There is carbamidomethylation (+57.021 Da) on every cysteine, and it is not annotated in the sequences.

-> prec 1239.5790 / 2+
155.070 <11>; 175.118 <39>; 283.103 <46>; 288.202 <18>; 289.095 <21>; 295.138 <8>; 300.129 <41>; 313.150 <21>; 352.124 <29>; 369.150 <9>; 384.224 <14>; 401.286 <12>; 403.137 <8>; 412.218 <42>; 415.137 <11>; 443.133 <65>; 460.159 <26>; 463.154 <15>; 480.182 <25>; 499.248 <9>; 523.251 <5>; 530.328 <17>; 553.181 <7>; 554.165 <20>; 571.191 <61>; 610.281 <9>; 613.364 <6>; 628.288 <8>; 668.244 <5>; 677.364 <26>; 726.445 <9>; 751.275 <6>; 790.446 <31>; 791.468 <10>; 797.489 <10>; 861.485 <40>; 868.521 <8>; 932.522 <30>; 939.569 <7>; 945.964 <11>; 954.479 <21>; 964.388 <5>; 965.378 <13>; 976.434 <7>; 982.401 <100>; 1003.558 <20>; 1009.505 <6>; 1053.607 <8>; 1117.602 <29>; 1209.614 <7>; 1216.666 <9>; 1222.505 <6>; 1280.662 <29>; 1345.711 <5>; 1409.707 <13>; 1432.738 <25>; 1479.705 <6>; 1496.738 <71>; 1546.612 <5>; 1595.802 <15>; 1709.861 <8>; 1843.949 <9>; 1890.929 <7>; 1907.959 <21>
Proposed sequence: [Gln->pyro-Glu]-QGNCQPTNVSEYNAAALM[Oxidation]ELLR
Match confidence: confident
Lower-ranked matches: nothing close
Modifications: cyclisation to pyroglutamate on the N-terminus and oxidation on M18
Theoretical neutral mass: 2477.1315 Da
Error: +4.8 ppm
Share of listed intensity explained: 84%
Backbone bonds with an ion: 19 of 21
From protein: Angiomotin (AMOT, Q4VCS5)
Taxon: Homo sapiens
Fragment matches:
155.070 <11> (unknown); 175.118 <39> (y1+); 283.103 <46> (b3+); 288.202 <18> (y2+); 289.095 <21> (int CQ); 295.138 <8> (int PTN-H2O); 300.129 <41> (unknown); 313.150 <21> (int PTN); 352.124 <29> (unknown); 369.150 <9> (unknown); 384.224 <14> (unknown); 401.286 <12> (y3+); 403.137 <8> (int NCQ); 412.218 <42> (int PTNV); 415.137 <11> (a4+); 443.133 <65> (b4+); 460.159 <26> (int GNCQ); 463.154 <15> (unknown); 480.182 <25> (unknown); 499.248 <9> (int PTNVS); 523.251 <5> (unknown); 530.328 <17> (y4+); 553.181 <7> (b5-H2O+); 554.165 <20> (b5-NH3+); 571.191 <61> (b5+); 610.281 <9> (unknown); 613.364 <6> (y5-CH4SO+); 628.288 <8> (int PTNVSE); 668.244 <5> (b6+); 677.364 <26> (y5+); 726.445 <9> (y6-CH4SO+); 751.275 <6> (b7-H2O+); 790.446 <31> (y6+); 791.468 <10> (unknown); 797.489 <10> (y7-CH4SO+); 861.485 <40> (y7+); 868.521 <8> (y8-CH4SO+); 932.522 <30> (y8+); 939.569 <7> (unknown); 945.964 <11> (y17-NH3++); 954.479 <21> (y17++); 964.388 <5> (b9-H2O+); 965.378 <13> (b9-NH3+); 976.434 <7> (unknown); 982.401 <100> (b9+); 1003.558 <20> (y9+); 1009.505 <6> (y18-H2O++); 1053.607 <8> (y10-CH4SO+); 1117.602 <29> (y10+); 1209.614 <7> (unknown); 1216.666 <9> (y11-CH4SO+); 1222.505 <6> (unknown); 1280.662 <29> (y11+); 1345.711 <5> (y12-CH4SO+); 1409.707 <13> (y12+); 1432.738 <25> (y13-CH4SO+); 1479.705 <6> (y13-NH3+); 1496.738 <71> (y13+); 1546.612 <5> (b14+); 1595.802 <15> (y14+); 1709.861 <8> (y15+); 1843.949 <9> (y17-CH4SO+); 1890.929 <7> (y17-NH3+); 1907.959 <21> (y17+)

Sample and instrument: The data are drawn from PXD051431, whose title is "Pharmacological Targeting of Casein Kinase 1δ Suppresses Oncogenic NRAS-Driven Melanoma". The material is from Homo sapiens. Sample details: material: cells; treatment: bait: FLAG-S-USP46; extract: tandem affinity purification (anti-FLAG then S-protein). The digesting enzyme was trypsin. Measured on Q Exactive (HCD).